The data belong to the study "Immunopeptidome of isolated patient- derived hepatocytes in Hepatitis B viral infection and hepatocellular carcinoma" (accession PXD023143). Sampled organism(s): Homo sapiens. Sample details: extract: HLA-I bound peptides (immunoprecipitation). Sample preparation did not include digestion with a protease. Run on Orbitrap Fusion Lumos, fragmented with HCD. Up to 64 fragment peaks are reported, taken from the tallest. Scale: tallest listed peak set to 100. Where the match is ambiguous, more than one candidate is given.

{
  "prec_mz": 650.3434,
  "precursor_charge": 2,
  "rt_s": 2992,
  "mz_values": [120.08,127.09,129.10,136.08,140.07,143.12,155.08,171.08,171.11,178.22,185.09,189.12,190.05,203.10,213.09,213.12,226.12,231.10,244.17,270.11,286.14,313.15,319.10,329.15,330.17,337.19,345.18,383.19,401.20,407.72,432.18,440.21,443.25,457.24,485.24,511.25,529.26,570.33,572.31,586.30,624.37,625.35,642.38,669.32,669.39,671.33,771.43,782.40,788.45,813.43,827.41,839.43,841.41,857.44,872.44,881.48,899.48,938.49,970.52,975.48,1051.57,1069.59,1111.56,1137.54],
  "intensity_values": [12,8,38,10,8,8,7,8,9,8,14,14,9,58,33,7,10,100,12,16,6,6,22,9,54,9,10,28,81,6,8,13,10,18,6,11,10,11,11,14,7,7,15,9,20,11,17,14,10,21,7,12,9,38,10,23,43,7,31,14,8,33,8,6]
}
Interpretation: TEVIKAEQPDGL (confidence 99%)
Formula: C56H94N14O21
Mass error: +0.3 ppm
Cleavages seen: 7 of 11
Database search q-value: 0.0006
From protein: Carbamoyl-phosphate synthase [ammonia], mitochondrial (CPS1, P31327)
Residues: 493-504
Measured neutral mass: 1298.672 Da
Stretches of unproven order: T1-E2, K5-A6, P9-D10, G11-L12
Ion assignments: {"y2-H2O": 171.11, "y2": 189.12, "a2": 203.10, "b2-H2O": 213.09, "int. QP": 226.12, "b2": 231.10, "int. PDG": 270.11, "y3-H2O": 286.14, "int. AEQ": 329.15, "b3": 330.17, "y4-H2O": 383.19, "y4": 401.20, "b4": 443.25, "int. KAEQ": 457.24, "y5-H2O": 511.25, "y5": 529.26, "b6-H2O": 624.37, "b6-NH3": 625.35, "b6": 642.38, "b7": 771.43, "y8-H2O": 839.43, "y8": 857.44, "b8-H2O": 881.48, "b8": 899.48, "y9": 970.52, "y10-H2O": 1051.57, "y10": 1069.59, "b10": 1111.56}